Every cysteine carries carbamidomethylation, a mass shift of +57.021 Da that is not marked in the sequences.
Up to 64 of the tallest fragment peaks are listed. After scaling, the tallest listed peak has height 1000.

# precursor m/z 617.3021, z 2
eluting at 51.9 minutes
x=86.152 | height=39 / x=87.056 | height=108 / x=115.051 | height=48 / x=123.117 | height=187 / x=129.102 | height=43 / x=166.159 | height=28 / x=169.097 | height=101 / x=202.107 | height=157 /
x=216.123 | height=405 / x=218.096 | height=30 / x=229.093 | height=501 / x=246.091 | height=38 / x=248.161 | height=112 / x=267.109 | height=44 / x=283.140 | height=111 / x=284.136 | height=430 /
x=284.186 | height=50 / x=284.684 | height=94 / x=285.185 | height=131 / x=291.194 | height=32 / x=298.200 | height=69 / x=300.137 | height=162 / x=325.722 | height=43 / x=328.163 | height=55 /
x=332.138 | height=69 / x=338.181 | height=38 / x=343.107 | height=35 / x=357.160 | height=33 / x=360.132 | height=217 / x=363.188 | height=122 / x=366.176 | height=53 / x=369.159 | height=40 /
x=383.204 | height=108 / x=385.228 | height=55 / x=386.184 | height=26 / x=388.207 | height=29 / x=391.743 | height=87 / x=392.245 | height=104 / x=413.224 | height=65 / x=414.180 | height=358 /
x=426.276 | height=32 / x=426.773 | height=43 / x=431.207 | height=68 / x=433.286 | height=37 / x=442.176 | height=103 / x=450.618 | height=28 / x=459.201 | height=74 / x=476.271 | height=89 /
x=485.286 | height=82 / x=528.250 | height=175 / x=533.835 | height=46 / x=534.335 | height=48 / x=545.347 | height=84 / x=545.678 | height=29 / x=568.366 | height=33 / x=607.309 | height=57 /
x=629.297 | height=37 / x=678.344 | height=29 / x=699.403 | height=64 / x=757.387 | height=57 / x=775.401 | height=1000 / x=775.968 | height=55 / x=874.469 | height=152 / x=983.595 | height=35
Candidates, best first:
#1 GGNMVPAMIDTK 0.99
Modifications: none | Chemical formula: C51H88N14O17S2 | Calculated monoisotopic mass: 1232.5893 Da | Error: +0.3 ppm | Explained intensity: 48% | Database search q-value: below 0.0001 | Source protein: Manganese stabilising protein (PsbO, D8LG03) | Location: 136-147 | Protein's organism: Ectocarpus siliculosus | Measured neutral mass: 1232.590 Da | Residues the ladder does not order: T11-K12
Peak annotations: 87.056: a(2); 115.051: b(2); 129.102: y(1)-H2O; 229.093: b(3); 248.161: y(2); 300.137: internal PAM; 332.138: a(4); 343.107: b(4)-NH3; 360.132: b(4); 363.188: y(3); 388.207: y(7) 2+; 413.224: internal PAMI; 431.207: a(5); 442.176: b(5)-NH3; 459.201: b(5); 476.271: y(4); 528.250: internal PAMID; 607.309: y(5); 629.297: internal PAMIDT; 678.344: y(6); 757.387: y(7)-H2O; 775.401: y(7); 874.469: y(8)

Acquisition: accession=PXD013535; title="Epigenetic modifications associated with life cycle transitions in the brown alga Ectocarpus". Species sampled: Ectocarpus siliculosus. Recorded for this sample: strain: Ec32; material: histones from isolated nuclei; extract: acid-extracted histones, SDS-PAGE gel band, protease digest. The peptides come from proteins digested with trypsin. Which instrument and fragmentation? Q Exactive HF-X and HCD.